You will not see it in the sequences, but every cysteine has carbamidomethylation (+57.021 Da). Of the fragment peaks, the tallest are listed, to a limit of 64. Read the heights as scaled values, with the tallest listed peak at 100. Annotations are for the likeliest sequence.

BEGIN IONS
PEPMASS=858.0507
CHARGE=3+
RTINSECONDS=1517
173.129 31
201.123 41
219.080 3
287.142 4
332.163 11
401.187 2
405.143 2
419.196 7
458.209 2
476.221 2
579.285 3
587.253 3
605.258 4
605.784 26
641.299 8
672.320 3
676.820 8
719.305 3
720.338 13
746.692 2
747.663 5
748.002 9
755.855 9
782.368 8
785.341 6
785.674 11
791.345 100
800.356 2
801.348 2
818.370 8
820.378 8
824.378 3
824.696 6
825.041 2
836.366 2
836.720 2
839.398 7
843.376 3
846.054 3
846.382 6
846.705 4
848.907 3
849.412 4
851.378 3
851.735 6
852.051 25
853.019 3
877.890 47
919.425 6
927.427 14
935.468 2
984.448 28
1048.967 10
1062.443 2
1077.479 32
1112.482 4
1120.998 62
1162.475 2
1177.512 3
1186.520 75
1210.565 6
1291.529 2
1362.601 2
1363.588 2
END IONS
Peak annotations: 173.129 (a2) | 201.123 (b2) | 219.080 (int(MS)) | 332.163 (b3) | 401.187 (b4-H2O) | 405.143 (int(MSGE)) | 419.196 (b4) | 458.209 (b5-H2O) | 476.221 (b5) | 579.285 (y5) | 587.253 (b6-H2O) | 605.258 (b6) | 605.784 (y11++) | 641.299 (y12++) | 676.820 (y13++) | 719.305 (b7) | 720.338 (y14++) | 747.663 (y22+++) | 748.002 (y22+++ isotope) | 755.855 (y15++) | 791.345 (y23+++) | 800.356 (b8-H2O) | 801.348 (b8-NH3) | 818.370 (b8) | 820.378 (y16++) | 852.051 (parent-H2O+++) | 877.890 (y17++) | 919.425 (y8) | 927.427 (y18++) | 984.448 (y19++) | 1048.967 (y20++) | 1062.443 (b10) | 1077.479 (y21++) | 1112.482 (y22-NH3++) | 1120.998 (y22++) | 1177.512 (y23-H2O++) | 1186.520 (y23++) | 1210.565 (y11) | 1362.601 (b14)
Sequence: TVMSGENVDEASAAPGHPQDGSYPR (0.99)
Calculated monoisotopic mass: 2571.1296 Da | Precursor error: +0.3 ppm | Share of listed intensity explained: 86%

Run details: Sample conditions: run type: standard. The experiment used HCD for fragmentation. Material: synthetic peptides.